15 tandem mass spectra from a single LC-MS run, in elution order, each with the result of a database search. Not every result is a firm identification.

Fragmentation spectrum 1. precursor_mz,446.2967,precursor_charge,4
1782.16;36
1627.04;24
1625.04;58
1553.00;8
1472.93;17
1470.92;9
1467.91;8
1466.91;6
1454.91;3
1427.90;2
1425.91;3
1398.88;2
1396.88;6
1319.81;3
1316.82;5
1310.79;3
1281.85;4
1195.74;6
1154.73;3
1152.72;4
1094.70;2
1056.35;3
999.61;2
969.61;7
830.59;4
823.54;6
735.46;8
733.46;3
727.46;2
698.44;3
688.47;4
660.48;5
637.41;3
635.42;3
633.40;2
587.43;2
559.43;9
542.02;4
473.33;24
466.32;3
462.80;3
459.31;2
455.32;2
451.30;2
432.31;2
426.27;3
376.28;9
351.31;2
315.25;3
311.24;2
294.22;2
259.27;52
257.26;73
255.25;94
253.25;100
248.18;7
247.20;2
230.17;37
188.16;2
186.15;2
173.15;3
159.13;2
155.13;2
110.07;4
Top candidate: (+229.16)-K(+229.16)TYTK(+229.16)PK(+229.16), fairly high
Error: -0.5 ppm
Fragment assignments: 230.17 -> whole tag; 1782.16 -> precursor; 473.33 -> y2; 376.28 -> y1; 559.43 -> a1; 823.54 -> a3; 1195.74 -> y6; 660.48 -> a2; 688.47 -> b2; 830.59 -> y3; 426.27 -> b3^2+; 466.32 -> y4^2+; 294.22 -> b1^2+; 1094.70 -> y5; 587.43 -> b1; 455.32 -> y2-H2O

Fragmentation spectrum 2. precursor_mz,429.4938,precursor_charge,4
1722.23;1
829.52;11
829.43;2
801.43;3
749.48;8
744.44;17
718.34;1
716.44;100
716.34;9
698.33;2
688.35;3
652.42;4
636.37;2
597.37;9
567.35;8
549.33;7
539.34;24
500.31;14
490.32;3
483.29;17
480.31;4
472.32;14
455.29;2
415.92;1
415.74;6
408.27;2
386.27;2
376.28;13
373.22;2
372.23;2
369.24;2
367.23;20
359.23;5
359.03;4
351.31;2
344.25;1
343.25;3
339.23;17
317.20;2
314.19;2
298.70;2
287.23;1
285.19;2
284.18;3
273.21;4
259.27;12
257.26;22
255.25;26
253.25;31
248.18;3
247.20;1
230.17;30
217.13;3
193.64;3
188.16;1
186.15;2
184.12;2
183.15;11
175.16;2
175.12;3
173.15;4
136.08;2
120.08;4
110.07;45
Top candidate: [+229.1629]-HLSC[+45.9877]LHPIYK[+229.1629], fairly high
Fragment assignments: 110.07 -> H immonium; 230.17 -> whole tag; 539.34 -> y2; 367.23 -> b1; 339.23 -> a1; 500.31 -> y6^2+; 376.28 -> y1; 716.34 -> b4; 749.48 -> y4; 567.35 -> b3; 549.33 -> b3-H2O; 480.31 -> b2; 652.42 -> y3; 688.35 -> a4; 801.43 -> a5; 284.18 -> b3^2+; 184.12 -> b1^2+; 829.43 -> b5; 136.08 -> Y immonium; 698.33 -> b4-H2O

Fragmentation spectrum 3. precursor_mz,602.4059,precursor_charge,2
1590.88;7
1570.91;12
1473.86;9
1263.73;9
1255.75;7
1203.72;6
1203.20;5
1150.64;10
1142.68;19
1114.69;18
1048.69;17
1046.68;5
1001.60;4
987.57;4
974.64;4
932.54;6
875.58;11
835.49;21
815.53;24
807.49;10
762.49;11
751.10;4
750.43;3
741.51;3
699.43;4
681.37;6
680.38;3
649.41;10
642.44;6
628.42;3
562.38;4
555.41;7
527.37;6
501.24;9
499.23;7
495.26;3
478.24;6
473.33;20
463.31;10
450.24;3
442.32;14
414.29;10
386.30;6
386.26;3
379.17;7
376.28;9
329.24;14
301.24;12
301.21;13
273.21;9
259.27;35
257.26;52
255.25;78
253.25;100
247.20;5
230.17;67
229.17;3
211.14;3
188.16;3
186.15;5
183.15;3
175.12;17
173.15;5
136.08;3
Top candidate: (+229.16)-VLLSVSK(+229.16), fairly high
Error: -2.6 ppm
From protein: AAA+ ATPase domain-containing protein (KIW84_070795, A0A9D4VH48)
Fragment assignments: 230.17 -> whole tag; 442.32 -> b2; 329.24 -> b1; 301.24 -> a1; 875.58 -> y6; 762.49 -> y5; 463.31 -> y2; 649.41 -> y4; 376.28 -> y1; 555.41 -> b3; 642.44 -> b4; 562.38 -> y3; 741.51 -> b5

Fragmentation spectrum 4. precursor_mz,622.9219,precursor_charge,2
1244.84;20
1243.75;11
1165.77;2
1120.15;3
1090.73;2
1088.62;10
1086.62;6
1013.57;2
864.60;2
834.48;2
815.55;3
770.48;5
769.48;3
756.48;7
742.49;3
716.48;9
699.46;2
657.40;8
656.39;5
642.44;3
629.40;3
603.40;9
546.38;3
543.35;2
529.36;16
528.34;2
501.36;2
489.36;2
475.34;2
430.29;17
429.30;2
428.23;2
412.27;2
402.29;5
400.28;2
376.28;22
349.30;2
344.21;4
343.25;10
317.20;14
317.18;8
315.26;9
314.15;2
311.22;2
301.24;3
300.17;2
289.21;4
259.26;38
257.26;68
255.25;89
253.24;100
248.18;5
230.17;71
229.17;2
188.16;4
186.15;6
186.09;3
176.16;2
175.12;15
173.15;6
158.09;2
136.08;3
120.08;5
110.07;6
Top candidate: (+229.16)-SIVQVLK(+229.16), low
Fragment assignments: 230.17 -> whole tag; 376.28 -> y1; 430.29 -> b2; 529.36 -> b3; 317.20 -> b1; 716.48 -> y4; 756.48 -> b5; 402.29 -> a2; 289.21 -> a1; 815.55 -> y5; 699.46 -> y4-NH3; 412.27 -> b2-H2O; 501.36 -> a3; 489.36 -> y2

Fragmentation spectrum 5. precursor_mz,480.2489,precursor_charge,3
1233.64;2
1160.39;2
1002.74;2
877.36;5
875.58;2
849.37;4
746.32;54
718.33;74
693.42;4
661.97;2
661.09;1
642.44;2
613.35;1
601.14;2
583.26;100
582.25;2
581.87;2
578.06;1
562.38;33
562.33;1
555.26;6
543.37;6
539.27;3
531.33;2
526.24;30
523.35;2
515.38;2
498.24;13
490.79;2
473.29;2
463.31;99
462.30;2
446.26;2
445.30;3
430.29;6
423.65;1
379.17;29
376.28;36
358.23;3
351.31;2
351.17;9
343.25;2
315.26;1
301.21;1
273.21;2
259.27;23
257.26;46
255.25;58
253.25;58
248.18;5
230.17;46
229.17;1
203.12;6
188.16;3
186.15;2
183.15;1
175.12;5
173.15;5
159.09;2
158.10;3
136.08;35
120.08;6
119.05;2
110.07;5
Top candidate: [+229.1629]-C[+45.9877]FGYMVSK[+229.1629], fairly high
Fragment assignments: 583.26 -> b3; 463.31 -> y2; 718.33 -> a4; 746.32 -> b4; 230.17 -> whole tag; 376.28 -> y1; 136.08 -> Y immonium; 562.38 -> y3; 526.24 -> b2; 379.17 -> b1; 498.24 -> a2; 351.17 -> a1; 555.26 -> a3; 120.08 -> F immonium; 877.36 -> b5; 849.37 -> a5; 693.42 -> y4; 445.30 -> y2-H2O

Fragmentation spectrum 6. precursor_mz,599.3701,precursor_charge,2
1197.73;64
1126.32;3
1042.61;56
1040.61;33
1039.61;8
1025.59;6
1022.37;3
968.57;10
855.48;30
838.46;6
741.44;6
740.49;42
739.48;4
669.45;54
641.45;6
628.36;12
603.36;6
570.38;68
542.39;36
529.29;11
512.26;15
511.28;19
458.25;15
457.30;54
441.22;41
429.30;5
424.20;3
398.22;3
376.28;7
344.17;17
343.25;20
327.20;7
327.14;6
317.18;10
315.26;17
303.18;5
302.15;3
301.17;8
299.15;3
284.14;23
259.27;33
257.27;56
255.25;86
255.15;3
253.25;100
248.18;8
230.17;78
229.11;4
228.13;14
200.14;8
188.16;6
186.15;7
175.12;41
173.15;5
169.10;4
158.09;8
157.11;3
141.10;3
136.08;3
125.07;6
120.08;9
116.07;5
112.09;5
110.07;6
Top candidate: (+229.16)-LNIVAPWR, high
Error: +2.0 ppm
Fragment assignments: 230.17 -> whole tag; 570.38 -> b3; 1197.73 -> precursor; 457.30 -> b2; 669.45 -> b4; 740.49 -> b5; 175.12 -> y1; 441.22 -> y3-NH3; 542.39 -> a3; 855.48 -> y7; 284.14 -> int(PW); 343.25 -> b1; 511.28 -> y4-H2O; 344.17 -> y2-NH3; 315.26 -> a1; 458.25 -> y3; 512.26 -> y4-NH3; 228.13 -> int(NI); 628.36 -> y5; 529.29 -> y4; 158.09 -> y1-NH3; 200.14 -> int(NI-CO); 327.20 -> int(NIV); 741.44 -> y6; 838.46 -> y7-NH3; 641.45 -> a4; 429.30 -> a2; 112.09 -> R-NH3 immonium; 169.10 -> int(AP); 157.11 -> y1-H2O; 141.10 -> int(AP-CO)

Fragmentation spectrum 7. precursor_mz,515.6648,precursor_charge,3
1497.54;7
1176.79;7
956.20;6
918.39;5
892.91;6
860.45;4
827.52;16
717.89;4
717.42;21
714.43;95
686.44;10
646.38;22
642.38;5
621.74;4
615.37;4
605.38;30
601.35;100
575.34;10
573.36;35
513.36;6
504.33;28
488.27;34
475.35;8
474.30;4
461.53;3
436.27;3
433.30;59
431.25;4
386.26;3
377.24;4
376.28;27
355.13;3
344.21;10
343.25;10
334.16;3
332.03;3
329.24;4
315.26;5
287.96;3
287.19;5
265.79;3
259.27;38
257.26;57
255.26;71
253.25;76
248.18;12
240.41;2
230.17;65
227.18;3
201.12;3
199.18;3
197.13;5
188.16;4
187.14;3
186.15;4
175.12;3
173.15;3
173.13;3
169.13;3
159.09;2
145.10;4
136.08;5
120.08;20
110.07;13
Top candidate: (+229.16)-NSGLLILTAGK(+229.16), high
Error: +1.5 ppm
From protein: acetylornithine transaminase (KIW84_034826, A0A9D5B529)
Fragment assignments: 601.35 -> b4; 714.43 -> b5; 230.17 -> whole tag; 433.30 -> y2; 573.36 -> a4; 488.27 -> b3; 605.38 -> y4; 504.33 -> y3; 376.28 -> y1; 827.52 -> b6; 686.44 -> a5; 344.21 -> b1; 431.25 -> b2

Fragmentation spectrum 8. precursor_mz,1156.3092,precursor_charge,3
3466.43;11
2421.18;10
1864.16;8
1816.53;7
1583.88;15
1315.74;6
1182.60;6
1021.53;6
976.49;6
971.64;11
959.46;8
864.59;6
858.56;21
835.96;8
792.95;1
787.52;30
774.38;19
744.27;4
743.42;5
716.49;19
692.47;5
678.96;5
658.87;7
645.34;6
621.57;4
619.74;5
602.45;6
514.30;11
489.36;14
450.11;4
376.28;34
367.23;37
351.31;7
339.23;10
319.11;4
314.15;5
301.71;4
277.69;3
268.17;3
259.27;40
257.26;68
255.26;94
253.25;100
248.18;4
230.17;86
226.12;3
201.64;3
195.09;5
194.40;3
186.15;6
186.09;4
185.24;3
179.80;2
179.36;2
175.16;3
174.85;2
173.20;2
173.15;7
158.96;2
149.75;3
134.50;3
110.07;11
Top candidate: [+229.1629]-HFMEANK[+229.1629]PVASIC[+45.9877]HGQQILAAGGLLK[+229.1629], fairly high
From protein: Protein DJ-1 D (KIW84_054138, A0A9D4WV12)
Fragment assignments: 230.17 -> whole tag; 367.23 -> b1; 376.28 -> y1; 787.52 -> y6; 858.56 -> y7; 774.38 -> b4; 716.49 -> y5; 1583.88 -> b10; 489.36 -> y2; 514.30 -> b2; 971.64 -> y8; 110.07 -> H immonium; 339.23 -> a1; 959.46 -> b6; 835.96 -> b11^2+; 658.87 -> b7^2+; 645.34 -> b3; 602.45 -> y3; 314.15 -> int(GQQ); 186.09 -> int(AGG); 268.17 -> int(PVA)

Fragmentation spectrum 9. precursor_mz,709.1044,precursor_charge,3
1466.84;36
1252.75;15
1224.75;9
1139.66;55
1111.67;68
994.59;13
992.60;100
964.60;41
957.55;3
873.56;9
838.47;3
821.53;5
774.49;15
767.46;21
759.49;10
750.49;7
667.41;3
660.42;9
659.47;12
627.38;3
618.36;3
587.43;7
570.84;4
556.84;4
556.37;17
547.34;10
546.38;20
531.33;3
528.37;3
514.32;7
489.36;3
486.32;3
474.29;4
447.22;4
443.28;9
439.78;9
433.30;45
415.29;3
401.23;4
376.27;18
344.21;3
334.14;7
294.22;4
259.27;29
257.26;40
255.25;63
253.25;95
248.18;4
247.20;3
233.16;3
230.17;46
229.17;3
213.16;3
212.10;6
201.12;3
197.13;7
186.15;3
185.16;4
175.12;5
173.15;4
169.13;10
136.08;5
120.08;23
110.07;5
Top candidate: (+229.16)-K(+229.16)YAGNFIVDLLGK(+229.16), high
Error: -0.1 ppm
Fragment assignments: 992.60 -> b5; 1111.67 -> a6; 1139.66 -> b6; 230.17 -> whole tag; 433.30 -> y2; 964.60 -> a5; 1466.84 -> b9; 120.08 -> F immonium; 546.38 -> y3; 376.27 -> y1; 774.49 -> y5; 1252.75 -> b7; 659.47 -> y4; 439.78 -> b4^2+; 873.56 -> y6; 1224.75 -> a7; 587.43 -> b1; 750.49 -> b2; 821.53 -> b3; 136.08 -> Y immonium; 294.22 -> b1^2+; 528.37 -> y3-H2O; 415.29 -> y2-H2O; 618.36 -> b7-NH3^2+; 667.41 -> b8-H2O^2+

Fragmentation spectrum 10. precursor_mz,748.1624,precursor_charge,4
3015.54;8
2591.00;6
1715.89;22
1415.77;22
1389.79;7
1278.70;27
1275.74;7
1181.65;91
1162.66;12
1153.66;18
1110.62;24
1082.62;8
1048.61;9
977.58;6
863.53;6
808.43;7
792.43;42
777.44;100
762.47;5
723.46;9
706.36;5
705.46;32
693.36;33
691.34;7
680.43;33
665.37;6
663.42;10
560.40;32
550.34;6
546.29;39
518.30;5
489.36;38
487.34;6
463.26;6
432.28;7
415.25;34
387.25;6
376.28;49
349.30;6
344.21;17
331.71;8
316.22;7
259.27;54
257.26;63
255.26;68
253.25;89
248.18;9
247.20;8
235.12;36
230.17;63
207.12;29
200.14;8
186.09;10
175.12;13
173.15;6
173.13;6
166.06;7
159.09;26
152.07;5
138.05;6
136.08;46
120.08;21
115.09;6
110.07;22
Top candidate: (+229.16)-LYRNGIYAPHWNINANSLLYVIR, fairly high
Error: -2.8 ppm
Fragment assignments: 230.17 -> whole tag; 136.08 -> Y immonium; 159.09 -> W immonium; 110.07 -> H immonium; 175.12 -> y1; 1162.66 -> y10; 663.42 -> y5; 1048.61 -> y9; 331.71 -> b3^2+; 1275.74 -> y11; 1389.79 -> y12; 977.58 -> y8; 863.53 -> y7; 550.34 -> y4

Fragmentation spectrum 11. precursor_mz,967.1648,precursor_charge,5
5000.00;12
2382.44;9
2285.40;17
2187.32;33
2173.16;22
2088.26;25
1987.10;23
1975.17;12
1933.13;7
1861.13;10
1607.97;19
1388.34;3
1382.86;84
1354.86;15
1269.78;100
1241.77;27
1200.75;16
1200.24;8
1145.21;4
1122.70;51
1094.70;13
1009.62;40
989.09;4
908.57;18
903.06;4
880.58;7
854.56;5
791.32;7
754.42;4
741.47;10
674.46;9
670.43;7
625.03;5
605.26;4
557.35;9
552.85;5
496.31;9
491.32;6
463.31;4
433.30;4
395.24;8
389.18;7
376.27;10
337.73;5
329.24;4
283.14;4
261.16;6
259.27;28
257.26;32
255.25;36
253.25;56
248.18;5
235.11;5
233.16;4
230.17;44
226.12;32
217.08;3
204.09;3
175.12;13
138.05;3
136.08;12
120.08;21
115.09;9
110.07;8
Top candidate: (+229.16)-SK(+229.16)PHTLFLPQYTDADFILVVLNGK(+229.16)ATLTVLK(+229.16)SNDR, fairly high
Error: +1.1 ppm
From protein: Vicilin 47k (vc-2, D3VNE2)
Fragment assignments: 1269.78 -> b7; 1382.86 -> b8; 1122.70 -> b6; 230.17 -> whole tag; 1009.62 -> b5; 2187.32 -> y16; 226.12 -> int(PQ); 1241.77 -> a7; 2088.26 -> y15; 1987.10 -> b13; 2173.16 -> b15; 120.08 -> F immonium; 1607.97 -> b10; 908.57 -> b4; 1200.75 -> y18^2+ isotope; 1354.86 -> a8; 175.12 -> y1; 1094.70 -> a6; 136.08 -> Y immonium; 1975.17 -> y14; 1861.13 -> y13; 2382.44 -> y18-NH3; 496.31 -> b5-H2O^2+; 674.46 -> b2; 1200.24 -> y18^2+; 110.07 -> H immonium; 389.18 -> int(PQY); 880.58 -> a4; 261.16 -> int(LF); 337.73 -> b2^2+; 552.85 -> b6-H2O^2+; 233.16 -> int(LF-CO); 605.26 -> int(PQYTD); 217.08 -> int(TD)

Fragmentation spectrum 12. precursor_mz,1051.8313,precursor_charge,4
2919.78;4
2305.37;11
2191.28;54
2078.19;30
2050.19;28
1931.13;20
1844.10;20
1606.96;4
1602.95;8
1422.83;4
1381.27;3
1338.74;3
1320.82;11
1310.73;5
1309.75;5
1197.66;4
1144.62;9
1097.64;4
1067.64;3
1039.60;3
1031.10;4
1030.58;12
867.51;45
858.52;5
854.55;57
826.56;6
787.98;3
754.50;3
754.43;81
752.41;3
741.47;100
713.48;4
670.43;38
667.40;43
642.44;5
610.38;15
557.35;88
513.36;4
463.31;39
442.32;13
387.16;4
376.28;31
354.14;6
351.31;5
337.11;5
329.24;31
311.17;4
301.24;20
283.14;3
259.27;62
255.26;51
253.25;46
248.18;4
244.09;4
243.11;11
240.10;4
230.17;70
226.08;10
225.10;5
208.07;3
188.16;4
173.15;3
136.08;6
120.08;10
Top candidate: (+229.16)-VLDLAIPVNRPGQLQSFLLSGNQNQQNYLSGFSK(+229.16), high
Error: +2.7 ppm
Fragment assignments: 741.47 -> b5; 557.35 -> b3; 754.43 -> y5; 230.17 -> whole tag; 854.55 -> b6; 2191.28 -> b18; 867.51 -> y6; 667.40 -> y4; 463.31 -> y2; 670.43 -> b4; 376.28 -> y1; 329.24 -> b1; 2078.19 -> b17; 2050.19 -> a17; 1844.10 -> b15; 301.24 -> a1; 1931.13 -> b16; 610.38 -> y3; 442.32 -> b2; 1030.58 -> y7; 1320.82 -> b10; 243.11 -> int(NQ); 120.08 -> F immonium; 1144.62 -> y8; 1602.95 -> b13; 826.56 -> a6; 136.08 -> Y immonium; 858.52 -> b14^2+; 642.44 -> a4; 713.48 -> a5; 1031.10 -> b17-NH3^2+; 387.16 -> int(SGNQ); 311.17 -> int(PVN); 1039.60 -> b17^2+; 283.14 -> int(PGQ)

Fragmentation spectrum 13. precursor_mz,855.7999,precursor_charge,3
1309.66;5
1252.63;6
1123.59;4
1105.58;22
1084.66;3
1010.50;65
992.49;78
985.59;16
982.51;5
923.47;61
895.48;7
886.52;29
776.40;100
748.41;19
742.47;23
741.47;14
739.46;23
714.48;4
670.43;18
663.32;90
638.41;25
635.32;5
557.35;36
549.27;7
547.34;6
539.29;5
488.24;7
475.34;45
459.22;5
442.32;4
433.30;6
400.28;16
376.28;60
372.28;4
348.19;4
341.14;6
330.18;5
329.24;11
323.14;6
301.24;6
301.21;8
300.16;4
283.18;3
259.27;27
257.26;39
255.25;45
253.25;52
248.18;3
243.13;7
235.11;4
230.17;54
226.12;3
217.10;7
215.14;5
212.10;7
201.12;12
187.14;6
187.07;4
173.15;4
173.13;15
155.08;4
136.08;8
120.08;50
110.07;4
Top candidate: [+229.1629]-AVC[+45.9877]NLFSLEGATVVFTYVK[+229.1629], fairly high
From protein: Glucose and ribitol dehydrogenase (KIW84_064039, A0A9D5A5M3)
Fragment assignments: 776.40 -> b5; 663.32 -> b4; 992.49 -> b7-H2O; 1010.50 -> b7; 923.47 -> b6; 376.28 -> y1; 230.17 -> whole tag; 120.08 -> F immonium; 475.34 -> y2; 886.52 -> y5; 638.41 -> y3; 739.46 -> y4; 1105.58 -> b8-H2O; 748.41 -> a5; 985.59 -> y6; 400.28 -> b2; 173.13 -> int(SL-CO); 201.12 -> int(SL); 301.21 -> b1; 136.08 -> Y immonium; 243.13 -> int(LE); 549.27 -> b3; 217.10 -> int(FS-H2O); 895.48 -> a6; 1252.63 -> b9; 635.32 -> a4; 330.18 -> int(LFS-H2O); 215.14 -> int(LE-CO); 1309.66 -> b10; 982.51 -> a7; 187.07 -> int(EG); 235.11 -> int(FS); 300.16 -> int(LEG); 348.19 -> int(LFS); 1123.59 -> b8; 372.28 -> a2; 1084.66 -> y7

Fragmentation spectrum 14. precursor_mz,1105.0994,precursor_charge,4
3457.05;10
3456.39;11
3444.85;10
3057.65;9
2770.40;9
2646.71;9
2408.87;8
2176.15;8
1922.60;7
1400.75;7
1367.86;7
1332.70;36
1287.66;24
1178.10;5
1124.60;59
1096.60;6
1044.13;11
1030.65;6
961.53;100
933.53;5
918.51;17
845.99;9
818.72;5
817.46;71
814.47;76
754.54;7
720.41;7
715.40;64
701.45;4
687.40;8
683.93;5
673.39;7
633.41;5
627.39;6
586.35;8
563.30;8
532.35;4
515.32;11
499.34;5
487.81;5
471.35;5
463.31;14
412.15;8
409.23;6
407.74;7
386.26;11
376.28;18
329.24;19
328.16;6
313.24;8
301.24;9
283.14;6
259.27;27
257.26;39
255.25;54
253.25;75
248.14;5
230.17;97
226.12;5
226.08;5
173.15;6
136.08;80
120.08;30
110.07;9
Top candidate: (+229.16)-VWAEVFYYLAENNVQFEGILLK(+229.16)PSMVTPGAESK(+229.16), fairly high
Error: -0.1 ppm
Fragment assignments: 961.53 -> b6; 230.17 -> whole tag; 136.08 -> Y immonium; 814.47 -> b5; 817.46 -> y6; 715.40 -> b4; 1124.60 -> b7; 1332.70 -> y11; 120.08 -> F immonium; 1287.66 -> b8; 329.24 -> b1; 376.28 -> y1; 918.51 -> y7; 463.31 -> y2; 515.32 -> b2; 301.24 -> a1; 687.40 -> a4; 586.35 -> b3; 1400.75 -> b9; 673.39 -> int(K(+229.16)PSM); 720.41 -> y5; 1096.60 -> a7; 328.16 -> int(NNV); 409.23 -> y6^2+; 226.12 -> int(PGA); 933.53 -> a6; 471.35 -> int(LK(+229.16))

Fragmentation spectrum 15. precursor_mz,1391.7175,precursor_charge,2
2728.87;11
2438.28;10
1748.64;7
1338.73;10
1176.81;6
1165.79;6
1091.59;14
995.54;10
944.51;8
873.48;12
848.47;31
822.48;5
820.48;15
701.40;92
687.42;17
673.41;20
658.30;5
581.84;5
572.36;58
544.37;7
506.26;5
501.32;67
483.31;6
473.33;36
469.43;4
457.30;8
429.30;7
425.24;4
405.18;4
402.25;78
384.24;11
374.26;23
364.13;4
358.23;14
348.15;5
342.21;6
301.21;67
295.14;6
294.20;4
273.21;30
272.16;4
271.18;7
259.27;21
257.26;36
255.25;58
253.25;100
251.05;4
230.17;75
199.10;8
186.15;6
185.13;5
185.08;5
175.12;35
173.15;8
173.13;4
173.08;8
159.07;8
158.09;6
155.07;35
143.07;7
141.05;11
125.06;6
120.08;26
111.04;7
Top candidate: [+229.1629]-ATVAEFFSTC[+45.9877]IFVFAGEGSALALR, fairly high
From protein: Probable aquaporin TIP-type (KIW84_061473, A0A9D4W353)
Fragment assignments: 701.40 -> b5; 402.25 -> b2; 230.17 -> whole tag; 301.21 -> b1; 501.32 -> b3; 572.36 -> b4; 473.33 -> a3; 175.12 -> y1; 848.47 -> b6; 273.21 -> a1; 120.08 -> F immonium; 374.26 -> a2; 673.41 -> a5; 687.42 -> y7; 820.48 -> a6; 1091.59 -> y11; 873.48 -> y9; 384.24 -> b2-H2O; 995.54 -> b7; 944.51 -> y10; 544.37 -> a4; 271.18 -> y2-NH3; 483.31 -> b3-H2O; 158.09 -> y1-NH3; 295.14 -> int(FF); 342.21 -> y3-NH3; 185.13 -> int(AL); 348.15 -> int(AEF); 272.16 -> int(TVA); 405.18 -> int(FAGE); 364.13 -> int(TC[+45.9877]I); 251.05 -> int(TC[+45.9877])

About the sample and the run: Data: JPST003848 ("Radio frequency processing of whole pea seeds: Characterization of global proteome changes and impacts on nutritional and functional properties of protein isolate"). Organism(s): Lathyrus oleraceus subsp. oleraceus. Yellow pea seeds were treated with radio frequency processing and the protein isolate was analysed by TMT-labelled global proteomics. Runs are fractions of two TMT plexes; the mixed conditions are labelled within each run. Recorded for this sample: material: seed protein isolate. Proteins were digested with trypsin. Spectrometer: Q Exactive.